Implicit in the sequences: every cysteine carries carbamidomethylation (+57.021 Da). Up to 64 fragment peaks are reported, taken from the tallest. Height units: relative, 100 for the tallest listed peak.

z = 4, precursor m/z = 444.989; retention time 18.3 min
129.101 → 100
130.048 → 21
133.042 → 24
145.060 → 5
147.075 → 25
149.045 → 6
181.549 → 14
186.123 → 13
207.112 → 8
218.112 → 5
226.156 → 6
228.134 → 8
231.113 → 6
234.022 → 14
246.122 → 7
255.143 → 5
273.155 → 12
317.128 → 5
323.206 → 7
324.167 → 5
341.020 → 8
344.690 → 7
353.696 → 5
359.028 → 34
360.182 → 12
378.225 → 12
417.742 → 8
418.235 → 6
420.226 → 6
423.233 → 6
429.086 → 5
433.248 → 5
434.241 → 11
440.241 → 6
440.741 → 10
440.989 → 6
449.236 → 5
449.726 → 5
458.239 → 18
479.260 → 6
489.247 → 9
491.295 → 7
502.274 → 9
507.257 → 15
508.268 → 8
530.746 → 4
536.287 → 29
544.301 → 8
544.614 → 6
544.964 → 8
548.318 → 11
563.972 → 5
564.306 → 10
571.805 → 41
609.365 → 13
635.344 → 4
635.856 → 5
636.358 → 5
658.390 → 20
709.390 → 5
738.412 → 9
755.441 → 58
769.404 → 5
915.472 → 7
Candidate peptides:
* SGKSFKAGVCPPKKSAQ [99%]
Modifications: only the fixed ones; Calculated mass: 1775.9352 Da; Explained intensity: 65%; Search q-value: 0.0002; From protein: Antileukoproteinase (SLPI, P03973); Neutral mass: 1775.927 Da; Order taken from the database: P12-K13, K14-S15
Peak assignments:
ion	m/z
y7	755.441
y11^2	571.805
y10^2	536.287
y1	147.075
C(cam) immonium	133.042
y1-17	130.048
y6	658.390
y8^2	458.239
b5	507.257
int(GK)	186.123
y7^2	378.225
b4	360.182
b3	273.155
int(SFKA)	434.241
parent-17^4	440.741
y16^3 M+1	564.306
b5-18	489.247
y7-17	738.412
y14^3	502.274
y15^3	544.964
b16^3	544.301
int(AGV)	228.134
b7-18^2	344.690
int(PPK)	323.206
int(KSFK)	491.295
y8	915.472
a5	479.260
parent-17^4 M+1	440.989
int(PK)	226.156
b9-17^2	423.233
int(GKSF)	420.226
y12^2 M+1	636.358
y16^3	563.972
int(GVC)	317.128
y4	433.248
b2	145.060
b8^3	255.143
y12^2	635.856
b7^2	353.696
y2	218.112
y8-17^2	449.726
y8-18^2	449.236
y13^2	709.390
b6	635.344

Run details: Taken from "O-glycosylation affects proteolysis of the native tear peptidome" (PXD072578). The origin of the sample is Homo sapiens. Sample details: material: tear fluid; extract: endogenous peptides (10 kDa filtrate). The peptides were not produced by a protease digestion step. Recorded with HCD fragmentation (instrument: Orbitrap Eclipse).